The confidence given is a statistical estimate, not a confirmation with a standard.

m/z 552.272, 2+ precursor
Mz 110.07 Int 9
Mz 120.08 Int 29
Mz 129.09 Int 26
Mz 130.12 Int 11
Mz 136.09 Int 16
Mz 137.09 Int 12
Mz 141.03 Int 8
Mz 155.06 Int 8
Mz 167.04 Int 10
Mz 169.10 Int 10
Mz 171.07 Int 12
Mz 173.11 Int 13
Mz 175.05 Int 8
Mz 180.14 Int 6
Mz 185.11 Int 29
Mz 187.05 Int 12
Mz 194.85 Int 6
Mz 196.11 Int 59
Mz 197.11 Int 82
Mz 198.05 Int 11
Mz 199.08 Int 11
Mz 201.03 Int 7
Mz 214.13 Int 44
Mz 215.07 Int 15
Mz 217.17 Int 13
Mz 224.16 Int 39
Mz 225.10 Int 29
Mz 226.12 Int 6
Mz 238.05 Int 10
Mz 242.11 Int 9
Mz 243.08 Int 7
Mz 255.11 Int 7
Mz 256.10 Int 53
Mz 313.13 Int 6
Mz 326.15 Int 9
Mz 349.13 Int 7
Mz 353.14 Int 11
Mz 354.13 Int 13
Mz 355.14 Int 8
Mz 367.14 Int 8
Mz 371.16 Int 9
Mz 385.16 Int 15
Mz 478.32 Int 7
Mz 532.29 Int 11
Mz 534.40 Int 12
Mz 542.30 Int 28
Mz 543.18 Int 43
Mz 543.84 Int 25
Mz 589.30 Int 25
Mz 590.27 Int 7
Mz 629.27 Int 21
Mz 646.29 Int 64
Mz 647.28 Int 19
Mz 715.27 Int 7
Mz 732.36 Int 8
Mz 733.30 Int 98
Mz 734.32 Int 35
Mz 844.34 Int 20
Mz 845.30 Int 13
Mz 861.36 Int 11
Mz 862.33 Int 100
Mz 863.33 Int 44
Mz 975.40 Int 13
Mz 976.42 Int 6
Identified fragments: {"y1 +R[+10.0083]": 185.11, "y2 +A": 256.10, "y3 +E": 385.16, "y4 +F": 532.29, "y5 +G": 589.30, "y6 +G": 646.29, "y7 +S": 733.30, "y8 +E": 862.33, "y9 +L": 975.40, "b2 +QL": 242.11, "b3 +E": 371.16, "y1-H2O": 167.04, "y2-H2O": 238.05, "y6-NH3": 629.27, "y7-H2O": 715.27, "y8-H2O": 844.34, "b2-H2O": 224.16, "b3-H2O": 353.14, "b3-NH3": 354.13, "a2": 214.13, "y3-H2O or y7 2+": 367.14, "p-H2O 2+": 543.18, "immonium F": 120.08, "y5 iso1": 590.27, "y6 iso1": 647.28, "y7 iso1": 734.32, "y8 iso1": 863.33, "y9 iso1": 976.42}
Leading candidate: QLESGGFEAR[+10.0083] (99%)
Chemical formula: C40[13C]6H72N10[15N]4O17
Calculated monoisotopic mass: 1102.5283 Da
Backbone bonds with an ion: 9 of 9
Neutral mass: 1102.529 Da
Residues whose order the peaks leave open: none

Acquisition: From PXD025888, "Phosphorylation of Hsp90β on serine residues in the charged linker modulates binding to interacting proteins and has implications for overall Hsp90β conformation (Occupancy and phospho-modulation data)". The sample originates from Homo sapiens. Instrument for these spectra: Orbitrap Fusion. Fragment tolerance: 0.5 m/z.